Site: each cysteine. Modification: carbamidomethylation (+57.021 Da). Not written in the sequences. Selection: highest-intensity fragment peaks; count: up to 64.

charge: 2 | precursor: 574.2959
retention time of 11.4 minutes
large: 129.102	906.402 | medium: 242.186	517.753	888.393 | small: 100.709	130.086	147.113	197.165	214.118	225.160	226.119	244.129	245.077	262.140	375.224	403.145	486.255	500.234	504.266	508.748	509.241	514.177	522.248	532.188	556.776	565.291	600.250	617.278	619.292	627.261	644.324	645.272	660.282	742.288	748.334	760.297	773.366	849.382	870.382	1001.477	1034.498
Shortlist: {"LKGTEDELDK": "firm"}
Theoretical neutral mass: 1146.5768 Da | Mass error: +0.4 ppm | Intensity explained: 90% | Cleavages seen: 9 of 9 | Neutral mass: 1146.577 Da
Ions assigned: 129.102 [y(1)-18], 130.086 [y(1)-17], 147.113 [y(1)], 225.160 [b(2)-17], 242.186 [b(2)], 244.129 [y(2)-18], 245.077 [internal ED], 262.140 [y(2)], 375.224 [y(3)], 403.145 [internal GTED], 486.255 [y(4)-18], 504.266 [y(4)], 508.748 [y(9)-18(2+)], 509.241 [y(9)-17(2+)], 517.753 [y(9)(2+)], 565.291 [precursor-18(2+)], 619.292 [y(5)], 644.324 [b(6)], 748.334 [y(6)], 773.366 [b(7)], 849.382 [y(7)], 888.393 [y(8)-18], 906.402 [y(8)], 1001.477 [b(9)], 1034.498 [y(9)]

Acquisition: Sample from Homo sapiens. The sample: material: right atrium biopsy; clinical group: mitral valve regurgitation; fraction: 5. Cleaved with trypsin. Acquisition: HCD on Q Exactive.